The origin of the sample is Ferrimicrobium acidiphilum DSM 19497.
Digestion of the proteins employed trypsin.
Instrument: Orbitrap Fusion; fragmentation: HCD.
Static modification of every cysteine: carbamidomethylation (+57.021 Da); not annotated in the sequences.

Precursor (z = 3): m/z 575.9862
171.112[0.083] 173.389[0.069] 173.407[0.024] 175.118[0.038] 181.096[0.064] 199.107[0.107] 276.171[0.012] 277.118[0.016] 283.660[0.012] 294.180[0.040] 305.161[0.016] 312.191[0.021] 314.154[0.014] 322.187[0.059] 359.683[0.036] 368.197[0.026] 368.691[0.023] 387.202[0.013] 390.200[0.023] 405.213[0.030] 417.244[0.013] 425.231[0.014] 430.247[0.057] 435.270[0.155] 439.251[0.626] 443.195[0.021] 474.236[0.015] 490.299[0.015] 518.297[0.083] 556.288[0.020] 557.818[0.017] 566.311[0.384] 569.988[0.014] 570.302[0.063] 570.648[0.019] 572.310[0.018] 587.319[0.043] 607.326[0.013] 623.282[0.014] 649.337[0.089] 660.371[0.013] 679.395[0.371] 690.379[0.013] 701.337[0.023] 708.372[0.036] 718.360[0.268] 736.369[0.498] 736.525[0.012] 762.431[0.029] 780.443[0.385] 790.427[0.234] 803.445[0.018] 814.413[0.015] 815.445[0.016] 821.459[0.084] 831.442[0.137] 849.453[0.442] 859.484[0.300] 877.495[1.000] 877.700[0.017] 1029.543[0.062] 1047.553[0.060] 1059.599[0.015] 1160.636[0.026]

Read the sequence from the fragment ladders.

A neutral mass of 1724.937 Da follows from the precursor at m/z 575.9862 with charge 3+.

y series read C-terminus first; origin at water plus a proton (19.018):
y1 175.118: +156.100 = R
y2 322.187: +147.069 = F
y3 435.270: +113.083 = L/I
y4 566.311: +131.041 = M
y5 679.395: +113.084 = L/I
y6 780.443: +101.048 = T
y7 877.495: +97.052 = P
Subtract the last y ion from the whole peptide (MH+): 848.45 = a gap of unknown composition

b-ion ladder, read starting at the N-terminus, from a single proton (1.007):
b2 276.171: +275.164 = a gap that fits F + K (order open)
b3 405.213: +129.042 = E
b4 518.297: +113.084 = L/I
b5 649.337: +131.040 = M
b6 736.369: +87.032 = S
b7 849.453: +113.084 = L/I
b9 1047.553: +198.100 = a gap that fits P + T (order open)
b10 1160.636: +113.083 = L/I

What the steps support is <275.164>ELMSLPTLMLFR; they leave the rest open. Mass does not tell L from I, so L stands for either.

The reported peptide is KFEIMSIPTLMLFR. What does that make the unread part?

- KF: calculated 275.163, observed 275.164
The whole peptide comes to 1724.936 Da, against 1724.937 measured.

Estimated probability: 99%
Peaks accounted for: 175.118 y1, 322.187 y2, 435.270 y3, 566.311 y4, 283.660 y4^2+, 679.395 y5, 780.443 y6, 877.495 y7, 439.251 y7^2+, 276.171 b2, 405.213 b3, 518.297 b4, 649.337 b5, 736.369 b6, 368.691 b6^2+, 849.453 b7, 425.231 b7^2+, 1047.553 b9, 1160.636 b10, 305.161 y2-NH3, 762.431 y6-H2O, 859.484 y7-H2O, 430.247 y7-H2O^2+, 1059.599 y9-H2O, 790.427 y13-H2O^2+, 387.202 b3-H2O, 718.360 b6-H2O, 359.683 b6-H2O^2+, 831.442 b7-H2O, 1029.543 b9-H2O, 572.310 b10-NH3^2+, 490.299 a4, 708.372 a6, 821.459 a7, 569.988 precursor-H2O^3+, 171.112 internal PT-CO, 181.096 internal PT-H2O, 199.107 internal PT, 277.118 internal FE, 294.180 internal IPT-H2O, 312.191 internal IPT, 390.200 internal FEI